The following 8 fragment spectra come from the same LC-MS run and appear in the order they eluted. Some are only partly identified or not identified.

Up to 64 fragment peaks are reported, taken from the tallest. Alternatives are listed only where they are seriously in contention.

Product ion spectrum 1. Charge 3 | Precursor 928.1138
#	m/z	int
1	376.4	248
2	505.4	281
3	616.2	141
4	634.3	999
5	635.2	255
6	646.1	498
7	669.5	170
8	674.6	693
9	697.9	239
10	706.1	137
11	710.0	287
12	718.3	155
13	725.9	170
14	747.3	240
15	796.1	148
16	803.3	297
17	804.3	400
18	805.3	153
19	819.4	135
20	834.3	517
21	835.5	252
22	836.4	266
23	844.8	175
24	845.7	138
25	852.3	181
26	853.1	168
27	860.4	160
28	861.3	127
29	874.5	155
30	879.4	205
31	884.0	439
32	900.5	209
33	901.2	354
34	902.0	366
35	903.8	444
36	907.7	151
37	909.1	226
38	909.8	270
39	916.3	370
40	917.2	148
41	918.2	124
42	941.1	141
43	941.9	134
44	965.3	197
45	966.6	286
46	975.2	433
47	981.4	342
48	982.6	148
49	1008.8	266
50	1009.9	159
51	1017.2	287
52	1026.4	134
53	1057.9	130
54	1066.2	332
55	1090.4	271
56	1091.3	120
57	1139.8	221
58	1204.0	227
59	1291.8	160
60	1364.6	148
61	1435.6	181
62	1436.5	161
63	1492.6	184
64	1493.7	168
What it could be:
- (tmt)-QMN(deam)MS(ph)PPPGNAGPVIM(ox)SIEEK(tmt) (confidence 50%)
- (tmt)-Q(deam)MNMS(ph)PPPGNAGPVIM(ox)SIEEK(tmt) (confidence 35%)
Interpreted peaks, assuming the first: 376.4 (y1), 505.4 (y2), 634.3 (y3), 747.3 (y4), 834.3 (y5), 981.4 (y6), 646.1 (y9 2+), 674.6 (y10 2+), 710.0 (y11 2+), 941.1 (y16 2+), 1364.6 (b10), 1435.6 (b11), 1492.6 (b12), 844.8 (b14 2+), 975.2 (b16 2+), 1139.8 (b19 2+), 616.2 (y3-H2O), 804.3 (b5-H3PO4), 669.5 (b11-H3PO4 2+), 697.9 (b12-H3PO4 2+), 852.3 (b15-H3PO4 2+), 1066.2 (b18-H2O 2+), 718.3 (b11 2+ or b4-NH3), 901.2 (b15 2+ or b6-H3PO4), 1090.4 (b19-H3PO4 2+ or y18 2+), 1204.0 (b20 2+ or y20-H2O 2+), 635.2 (y3 iso1), 805.3 (b5-H3PO4 iso1), 835.5 (y5 iso1), 982.6 (y6 iso1), 1436.5 (b11 iso1), 1493.7 (b12 iso1)

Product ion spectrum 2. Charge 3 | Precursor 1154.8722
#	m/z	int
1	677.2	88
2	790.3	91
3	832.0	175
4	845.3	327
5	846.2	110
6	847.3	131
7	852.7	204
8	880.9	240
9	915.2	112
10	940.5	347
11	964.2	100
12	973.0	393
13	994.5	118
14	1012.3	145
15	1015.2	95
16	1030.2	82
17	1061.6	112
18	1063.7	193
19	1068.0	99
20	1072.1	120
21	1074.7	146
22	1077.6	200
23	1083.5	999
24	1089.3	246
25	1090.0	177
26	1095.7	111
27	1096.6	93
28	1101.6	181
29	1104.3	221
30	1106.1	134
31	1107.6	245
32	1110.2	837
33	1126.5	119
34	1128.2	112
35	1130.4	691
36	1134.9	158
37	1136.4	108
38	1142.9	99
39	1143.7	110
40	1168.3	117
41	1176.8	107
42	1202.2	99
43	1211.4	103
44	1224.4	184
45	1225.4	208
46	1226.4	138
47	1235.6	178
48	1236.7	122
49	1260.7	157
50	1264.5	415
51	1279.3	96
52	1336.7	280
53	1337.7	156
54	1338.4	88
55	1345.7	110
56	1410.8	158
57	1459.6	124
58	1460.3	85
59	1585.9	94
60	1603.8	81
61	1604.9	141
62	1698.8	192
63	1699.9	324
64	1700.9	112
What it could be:
- (tmt)-YNAVLGFGALTPTS(ph)PQSSHPDS(ph)PENEK(tmt) isolated at M+1 (confidence 80%)
- (tmt)-YNAVLGFGALTPTSPQSS(ph)HPDS(ph)PENEK(tmt) isolated at M+1 (confidence 10%)
- (tmt)-YNAVLGFGALTPTSPQS(ph)SHPDS(ph)PENEK(tmt) isolated at M+1 (confidence 5%)
Too few site-determining ions to place the modification firmly.
Interpreted peaks, assuming the first: 845.3 (y5), 1012.3 (y6), 1224.4 (y8), 880.9 (y13 2+), 1015.2 (y15 2+), 1063.7 (y16 2+), 677.2 (b4), 790.3 (b5), 847.3 (b6), 994.5 (b7), 1235.6 (b10), 1168.3 (b20 2+), 1126.5 (y8-H3PO4), 1603.8 (b14-H3PO4), 1176.8 (b21-H3PO4 2+), 915.2 (b16-H3PO4 2+ or y14-H3PO4 2+), 964.2 (y14 2+ or b16 2+), 1225.4 (b21 2+ or y20-H2O 2+), 1336.7 (b11 or y22 2+), 846.2 (y5 iso1), 1236.7 (b10 iso1)

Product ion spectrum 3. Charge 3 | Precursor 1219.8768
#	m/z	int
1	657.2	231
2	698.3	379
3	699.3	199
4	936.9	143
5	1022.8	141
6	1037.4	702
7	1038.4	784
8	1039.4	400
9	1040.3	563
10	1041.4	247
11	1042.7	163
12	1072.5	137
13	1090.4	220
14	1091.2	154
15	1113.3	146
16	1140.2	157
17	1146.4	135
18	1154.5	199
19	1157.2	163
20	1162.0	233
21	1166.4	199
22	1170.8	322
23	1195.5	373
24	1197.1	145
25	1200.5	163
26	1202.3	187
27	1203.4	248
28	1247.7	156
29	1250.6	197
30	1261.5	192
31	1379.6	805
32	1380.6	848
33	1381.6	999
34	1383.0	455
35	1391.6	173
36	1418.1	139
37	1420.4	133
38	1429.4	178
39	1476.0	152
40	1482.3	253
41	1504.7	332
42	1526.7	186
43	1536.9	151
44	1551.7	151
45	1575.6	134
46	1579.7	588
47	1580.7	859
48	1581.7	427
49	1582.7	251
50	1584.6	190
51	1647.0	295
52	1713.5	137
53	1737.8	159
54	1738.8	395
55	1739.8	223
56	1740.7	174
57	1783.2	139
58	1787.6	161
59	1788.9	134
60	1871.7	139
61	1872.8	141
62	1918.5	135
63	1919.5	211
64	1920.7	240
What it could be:
- (tmt)-LYQSAGGMPGGMPGGFPGGGAPPSGGASS(ph)GPTIEEVD isolated at M+2 (confidence 25%)
- (tmt)-LYQSAGGMPGGMPGGFPGGGAPPSGGAS(ph)SGPTIEEVD isolated at M+2 (confidence 20%)
- (tmt)-LYQSAGGMPGGMPGGFPGGGAPPS(ph)GGASSGPTIEEVD isolated at M+2 (confidence 10%)
- (tmt)-LYQSAGGMPGGMPGGFPGGGAPPSGGASSGPT(ph)IEEVD isolated at M+2 (confidence 5%)
Too few site-determining ions to place the modification firmly.
Interpreted peaks, assuming the first: 1113.3 (y10), 1579.7 (y16), 1037.4 (b8), 1379.6 (b12), 1737.8 (b16), 1476.0 (b31 2+), 1526.7 (b32 2+), 1166.4 (y11-H2O), 1200.5 (y13-H3PO4), 1380.6 (b12 iso1)

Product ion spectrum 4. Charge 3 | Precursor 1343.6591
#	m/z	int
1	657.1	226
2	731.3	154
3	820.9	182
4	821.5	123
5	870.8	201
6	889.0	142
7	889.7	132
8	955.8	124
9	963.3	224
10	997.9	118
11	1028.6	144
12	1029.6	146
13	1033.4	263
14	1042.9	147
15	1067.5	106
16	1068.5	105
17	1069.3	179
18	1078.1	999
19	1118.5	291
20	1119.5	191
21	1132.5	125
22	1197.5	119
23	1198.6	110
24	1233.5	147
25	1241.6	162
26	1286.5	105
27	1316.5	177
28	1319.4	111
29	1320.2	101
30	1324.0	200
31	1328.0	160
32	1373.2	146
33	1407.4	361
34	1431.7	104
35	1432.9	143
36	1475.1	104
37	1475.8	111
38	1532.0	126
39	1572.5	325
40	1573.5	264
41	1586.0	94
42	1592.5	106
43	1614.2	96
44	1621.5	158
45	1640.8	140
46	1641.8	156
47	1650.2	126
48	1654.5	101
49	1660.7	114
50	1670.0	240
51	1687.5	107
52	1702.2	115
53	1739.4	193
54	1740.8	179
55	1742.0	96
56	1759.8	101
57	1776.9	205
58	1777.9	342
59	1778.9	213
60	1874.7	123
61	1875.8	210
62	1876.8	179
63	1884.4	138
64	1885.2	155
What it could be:
- (tmt)-GISEDSHLESLQDVGQSAAPTFMIS(ph)PETVTGTGK(tmt) isolated at M+1 (confidence 45%)
- (tmt)-GISEDSHLESLQDVGQSAAPTFMISPETVT(ph)GTGK(tmt) isolated at M+1 (confidence 10%)
- (tmt)-GISEDSHLESLQDVGQSAAPTFMISPETVTGT(ph)GK(tmt) isolated at M+1 (confidence 10%)
- (tmt)-GISEDSHLESLQDVGQSAAPTFMISPET(ph)VTGTGK(tmt) isolated at M+1 (confidence 10%)
Too few site-determining ions to place the modification firmly.
Interpreted peaks, assuming the first: 1118.5 (y9), 1777.9 (y14), 1874.7 (y15), 1316.5 (y23 2+), 731.3 (b5), 1197.5 (b9), 1640.8 (b13), 820.9 (b13 2+), 1759.8 (y14-H2O), 1776.9 (y15-H3PO4), 1067.5 (y19-H3PO4 2+ or y29-H3PO4 3+), 1431.7 (y12-H3PO4 or y26-H3PO4 2+), 1119.5 (y9 iso1), 1198.6 (b9 iso1), 1641.8 (b13 iso1), 1778.9 (y14 iso1)

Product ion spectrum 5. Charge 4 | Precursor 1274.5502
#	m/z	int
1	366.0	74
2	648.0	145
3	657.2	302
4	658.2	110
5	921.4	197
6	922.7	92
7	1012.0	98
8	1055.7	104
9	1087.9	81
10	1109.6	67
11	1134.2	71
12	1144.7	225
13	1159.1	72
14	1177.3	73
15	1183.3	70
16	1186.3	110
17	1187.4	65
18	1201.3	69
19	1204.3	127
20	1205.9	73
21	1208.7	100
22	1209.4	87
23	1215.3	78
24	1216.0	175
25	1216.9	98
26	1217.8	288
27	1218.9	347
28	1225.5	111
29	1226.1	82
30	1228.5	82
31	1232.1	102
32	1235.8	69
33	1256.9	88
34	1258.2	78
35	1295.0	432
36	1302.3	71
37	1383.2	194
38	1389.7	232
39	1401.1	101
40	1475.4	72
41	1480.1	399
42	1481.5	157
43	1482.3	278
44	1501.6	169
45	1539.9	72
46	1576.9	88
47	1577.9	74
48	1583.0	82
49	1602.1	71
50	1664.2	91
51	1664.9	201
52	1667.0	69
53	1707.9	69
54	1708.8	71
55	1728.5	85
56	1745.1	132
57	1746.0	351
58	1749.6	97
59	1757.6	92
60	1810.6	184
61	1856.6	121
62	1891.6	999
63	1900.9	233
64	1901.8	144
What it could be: no peptide assigned

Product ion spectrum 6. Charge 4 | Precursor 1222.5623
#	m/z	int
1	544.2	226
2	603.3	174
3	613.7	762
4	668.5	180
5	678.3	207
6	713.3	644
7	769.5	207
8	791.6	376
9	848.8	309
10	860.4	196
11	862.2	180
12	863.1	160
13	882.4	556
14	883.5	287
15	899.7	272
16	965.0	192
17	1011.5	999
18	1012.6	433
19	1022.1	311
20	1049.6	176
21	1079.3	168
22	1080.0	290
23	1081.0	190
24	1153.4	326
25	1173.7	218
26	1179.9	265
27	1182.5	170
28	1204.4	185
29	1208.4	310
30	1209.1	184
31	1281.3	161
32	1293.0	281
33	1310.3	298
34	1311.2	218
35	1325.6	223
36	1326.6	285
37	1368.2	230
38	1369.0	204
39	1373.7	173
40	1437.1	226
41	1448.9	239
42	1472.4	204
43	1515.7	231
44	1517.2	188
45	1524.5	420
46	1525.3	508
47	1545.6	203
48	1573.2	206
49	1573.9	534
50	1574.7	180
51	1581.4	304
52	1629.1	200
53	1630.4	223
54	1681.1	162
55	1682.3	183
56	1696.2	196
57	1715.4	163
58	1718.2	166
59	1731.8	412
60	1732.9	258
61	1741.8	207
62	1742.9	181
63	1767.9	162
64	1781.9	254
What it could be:
- (tmt)-LSNPQIEWQNSTIDS(ph)EDGEQFDNMTDGVAEPMHGSLAGVK(tmt) isolated at M+2 (confidence 40%)
- (tmt)-LSNPQIEWQNS(ph)TIDSEDGEQFDNMTDGVAEPMHGSLAGVK(tmt) isolated at M+2 (confidence 30%)
- (tmt)-LSNPQIEWQNST(ph)IDSEDGEQFDNMTDGVAEPMHGSLAGVK(tmt) isolated at M+2 (confidence 10%)
- (tmt)-LSNPQIEWQN(deam)STIDS(ph)EDGEQFDNMTDGVAEPMHGSLAGVK(tmt) isolated at M+1 (confidence 5%)
Interpreted peaks, assuming the first: 603.3 (y4), 860.4 (y7), 713.3 (y12 2+), 1524.5 (y13), 1581.4 (y14), 791.6 (y14 2+), 965.0 (y17 2+), 1022.1 (y18 2+), 1153.4 (y20 2+), 1310.3 (y23 2+), 1515.7 (y26 2+), 1573.2 (y27 2+), 544.2 (b3), 882.4 (b6), 1011.5 (b7), 1325.6 (b9), 1681.1 (b27 2+), 1731.8 (y31-H3PO4 2+), 1781.9 (b30-H3PO4 2+), 848.8 (y15 2+ or y22-H2O 3+), 883.5 (b6 iso1), 1012.6 (b7 iso1)

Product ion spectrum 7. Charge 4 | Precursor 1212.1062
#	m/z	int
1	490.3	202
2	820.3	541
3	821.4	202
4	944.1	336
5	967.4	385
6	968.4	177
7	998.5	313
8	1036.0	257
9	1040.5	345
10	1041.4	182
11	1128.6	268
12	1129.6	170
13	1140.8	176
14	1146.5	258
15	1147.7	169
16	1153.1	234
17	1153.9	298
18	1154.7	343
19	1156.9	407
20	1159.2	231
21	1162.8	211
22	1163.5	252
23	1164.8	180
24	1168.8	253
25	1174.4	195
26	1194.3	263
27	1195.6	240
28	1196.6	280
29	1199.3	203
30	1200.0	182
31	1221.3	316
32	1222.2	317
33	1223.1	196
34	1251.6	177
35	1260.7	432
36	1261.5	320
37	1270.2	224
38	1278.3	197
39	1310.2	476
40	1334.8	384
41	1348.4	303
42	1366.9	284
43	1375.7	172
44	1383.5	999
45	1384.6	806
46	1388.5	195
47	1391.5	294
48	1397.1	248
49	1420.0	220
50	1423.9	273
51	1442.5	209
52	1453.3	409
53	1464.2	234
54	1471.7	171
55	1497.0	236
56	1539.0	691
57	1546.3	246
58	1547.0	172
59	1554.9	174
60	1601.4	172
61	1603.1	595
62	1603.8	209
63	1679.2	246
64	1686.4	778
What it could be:
- (tmt)-EQLSAQELMESGLQIQK(tmt)S(ph)PEPEVLSTQEDLFDQSNK(tmt) isolated at M+2 (confidence 60%)
- (tmt)-EQLSAQELMES(ph)GLQIQK(tmt)SPEPEVLSTQEDLFDQSNK(tmt) isolated at M+2 (confidence 20%)
- (tmt)-EQLS(ph)AQELMESGLQIQK(tmt)SPEPEVLSTQEDLFDQSNK(tmt) isolated at M+2 (confidence 5%)
Too few site-determining ions to place the modification firmly.
Interpreted peaks, assuming the first: 490.3 (y2), 820.3 (y5), 967.4 (y6), 1195.6 (y8), 1153.1 (y18 2+), 1453.3 (y34 3+), 1128.6 (b8), 1388.5 (b10), 1383.5 (b20 2+), 1221.3 (b18-H3PO4 2+), 944.1 (y20 3+ or b15 2+), 821.4 (y5 iso1), 968.4 (y6 iso1), 1129.6 (b8 iso1)

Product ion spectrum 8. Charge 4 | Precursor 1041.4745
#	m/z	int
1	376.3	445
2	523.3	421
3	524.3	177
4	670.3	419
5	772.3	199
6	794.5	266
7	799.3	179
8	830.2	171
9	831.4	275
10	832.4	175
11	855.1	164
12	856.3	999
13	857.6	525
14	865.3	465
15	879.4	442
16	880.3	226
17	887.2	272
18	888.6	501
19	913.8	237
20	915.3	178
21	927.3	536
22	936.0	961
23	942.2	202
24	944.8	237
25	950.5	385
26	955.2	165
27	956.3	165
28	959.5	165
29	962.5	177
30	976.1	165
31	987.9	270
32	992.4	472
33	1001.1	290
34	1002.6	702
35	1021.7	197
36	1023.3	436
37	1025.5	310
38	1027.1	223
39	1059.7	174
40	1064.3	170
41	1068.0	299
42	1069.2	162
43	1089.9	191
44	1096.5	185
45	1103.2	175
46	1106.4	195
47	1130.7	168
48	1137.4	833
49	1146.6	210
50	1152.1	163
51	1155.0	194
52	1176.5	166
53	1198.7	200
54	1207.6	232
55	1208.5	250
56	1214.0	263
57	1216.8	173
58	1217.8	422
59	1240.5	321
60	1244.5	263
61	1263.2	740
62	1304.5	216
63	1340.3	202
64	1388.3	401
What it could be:
- (tmt)-TDADS(ph)ESDNSDNNTIFVQGLGEGVSTDQVGEFFK(tmt) isolated at M+2 (confidence 30%)
- (tmt)-TDADSES(ph)DNSDNNTIFVQGLGEGVSTDQVGEFFK(tmt) isolated at M+2 (confidence 25%)
- (tmt)-TDADSESDNS(ph)DNNTIFVQGLGEGVSTDQVGEFFK(tmt) isolated at M+2 (confidence 15%)
- (tmt)-T(ph)DADSESDNSDNNTIFVQGLGEGVSTDQVGEFFK(tmt) isolated at M+2 (confidence 15%)
Too few site-determining ions to place the modification firmly.
Interpreted peaks, assuming the first: 376.3 (y1), 523.3 (y2), 670.3 (y3), 856.3 (y5), 955.2 (y6), 1198.7 (y8), 1137.4 (y19 2+), 1068.0 (b17 2+), 1216.8 (b20 2+), 1388.3 (b24 2+), 830.2 (b6-H3PO4), 799.3 (y4 or b5), 1244.5 (b9 or y21 2+), 524.3 (y2 iso1)

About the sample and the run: This one is from Homo sapiens. Sample details: strain: HEK293T; material: cells; extract: phosphopeptide enrichment (Fe-NTA); fraction: 6. Peptides were produced with trypsin as the protease. MS instrument: Orbitrap Fusion Lumos | fragmentation: CID. The fragment scans are low resolution (about ±0.5 m/z).